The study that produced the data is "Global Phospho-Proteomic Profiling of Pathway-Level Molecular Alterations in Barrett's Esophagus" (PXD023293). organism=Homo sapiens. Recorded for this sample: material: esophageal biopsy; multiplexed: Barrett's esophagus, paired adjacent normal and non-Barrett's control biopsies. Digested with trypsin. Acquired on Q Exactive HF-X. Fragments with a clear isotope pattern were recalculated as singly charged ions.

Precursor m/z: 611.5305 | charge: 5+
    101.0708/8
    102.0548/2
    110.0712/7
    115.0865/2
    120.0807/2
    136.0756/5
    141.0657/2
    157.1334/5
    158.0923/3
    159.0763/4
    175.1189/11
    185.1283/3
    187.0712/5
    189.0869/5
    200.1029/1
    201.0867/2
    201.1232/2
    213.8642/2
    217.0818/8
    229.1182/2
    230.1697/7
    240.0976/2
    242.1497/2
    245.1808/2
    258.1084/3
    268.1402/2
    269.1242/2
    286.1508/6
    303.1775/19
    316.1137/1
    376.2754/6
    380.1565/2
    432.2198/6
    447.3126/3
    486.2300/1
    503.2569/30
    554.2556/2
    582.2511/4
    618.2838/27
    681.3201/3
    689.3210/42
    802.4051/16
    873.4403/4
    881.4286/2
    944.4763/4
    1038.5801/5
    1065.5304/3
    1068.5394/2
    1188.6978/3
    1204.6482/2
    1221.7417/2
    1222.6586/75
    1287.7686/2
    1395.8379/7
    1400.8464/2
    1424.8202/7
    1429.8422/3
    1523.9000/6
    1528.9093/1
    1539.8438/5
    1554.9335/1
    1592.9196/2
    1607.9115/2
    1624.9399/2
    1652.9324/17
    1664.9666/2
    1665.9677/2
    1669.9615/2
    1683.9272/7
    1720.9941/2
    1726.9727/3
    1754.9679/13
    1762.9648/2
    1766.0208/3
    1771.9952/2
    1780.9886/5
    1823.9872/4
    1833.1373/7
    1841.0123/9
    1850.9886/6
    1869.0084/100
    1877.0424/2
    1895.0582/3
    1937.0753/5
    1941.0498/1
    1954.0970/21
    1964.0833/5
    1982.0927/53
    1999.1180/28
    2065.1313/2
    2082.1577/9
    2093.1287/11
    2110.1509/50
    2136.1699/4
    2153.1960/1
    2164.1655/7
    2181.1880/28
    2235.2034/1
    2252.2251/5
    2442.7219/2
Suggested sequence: SEIDHVK[TMT6plex]K[TMT6plex]QC[Carbamidomethyl]ANLQAAIADAEQR - confident, 99%
Modified residues: a TMT 6/10/11-plex tag on K7, a TMT 6/10/11-plex tag on K8 and carbamidomethylation on C10; Molecular formula: C123[13C]8H219N37[15N]2O42S; Calculated mass: 3052.6130 Da; Mass error: +1.0 ppm; Share of listed intensity explained: 71%; Residues whose order the peaks leave open: S1-E2, I3-H5
Annotation: 101.0708 immonium Q, 102.0548 immonium E, 110.0712 immonium H, 157.1334 int. AI-CO, 158.0923 y1-NH3, 159.0763 int. AD-CO, 175.1189 y1, 185.1283 int. AI, 187.0712 int. AD, 189.0869 a2, 200.1029 int. QA, 201.0867 int. AE, 201.1232 int. ID-CO, 217.0818 b2, 229.1182 int. ID, 230.1697 whole tag, 240.0976 int. EQ-H2O, 242.1497 int. LQ, 258.1084 int. EQ, 286.1508 y2-NH3, 303.1775 y2, 316.1137 int. DAE, 432.2198 y3, 486.2300 y4-NH3, 503.2569 y4, 554.2556 a5, 582.2511 b5, 618.2838 y5, 681.3201 b6, 689.3210 y6, 802.4051 y7, 873.4403 y8, 944.4763 y9, 1038.5801 b7, 1395.8379 b8, 1523.9000 b9, 1683.9272 b10, 1726.9727 a11, 1754.9679 b11, 1841.0123 a12, 1850.9886 b12-H2O, 1869.0084 b12, 1954.0970 a13, 1964.0833 b13-H2O, 1982.0927 b13, 2082.1577 a14, 2093.1287 b14-NH3, 2110.1509 b14, 2153.1960 a15, 2164.1655 b15-NH3, 2181.1880 b15, 2235.2034 b16-NH3, 2252.2251 b16